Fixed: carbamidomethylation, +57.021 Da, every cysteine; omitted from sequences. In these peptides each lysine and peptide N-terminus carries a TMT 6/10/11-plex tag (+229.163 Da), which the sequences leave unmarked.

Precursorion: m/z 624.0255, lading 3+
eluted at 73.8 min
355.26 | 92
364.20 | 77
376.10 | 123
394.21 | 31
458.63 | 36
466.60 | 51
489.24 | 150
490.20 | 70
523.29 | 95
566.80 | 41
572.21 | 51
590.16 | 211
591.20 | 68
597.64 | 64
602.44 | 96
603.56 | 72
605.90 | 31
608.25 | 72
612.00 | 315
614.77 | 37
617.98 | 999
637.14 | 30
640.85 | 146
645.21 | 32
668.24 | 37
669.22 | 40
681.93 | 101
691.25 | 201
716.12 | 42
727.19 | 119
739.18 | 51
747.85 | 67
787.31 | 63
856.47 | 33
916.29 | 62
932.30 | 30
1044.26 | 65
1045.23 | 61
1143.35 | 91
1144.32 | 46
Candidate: VQQMAEQVHTLK (high)
Modified residues: only the fixed ones; Formula: C76[13C]8H142N20[15N]2O23S; Monoisotopic mass: 1869.0548 Da; Mass error: -0.1 ppm; Matched intensity: 63%; Bonds covered: 8 of 11; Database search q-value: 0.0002; Protein match: Golgin subfamily A member 2 (Golga2, Q921M4); Position in protein: 411-422; Protein's organism: Mus musculus; Precursor neutral mass: 1869.055 Da; Residues whose order the peaks leave open: V1-M4
Peak annotations:
y1	376.10
y2	489.24
y3	590.16
y4	727.19
y4 2+	364.20
b4	716.12
b5	787.31
b6	916.29
b6 2+	458.63
b7	1044.26
b8	1143.35
b9 2+	640.85
b10 2+	691.25
b11 2+	747.85
p-H2O 3+	617.98
y3 M+1	591.20
b8 M+1	1144.32

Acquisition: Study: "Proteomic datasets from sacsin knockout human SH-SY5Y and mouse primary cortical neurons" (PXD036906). The specimen is from Mus musculus. The proteins had been digested by trypsin. The fragments were produced by CID. Low-resolution MS/MS; allow 0.5 m/z on fragment masses.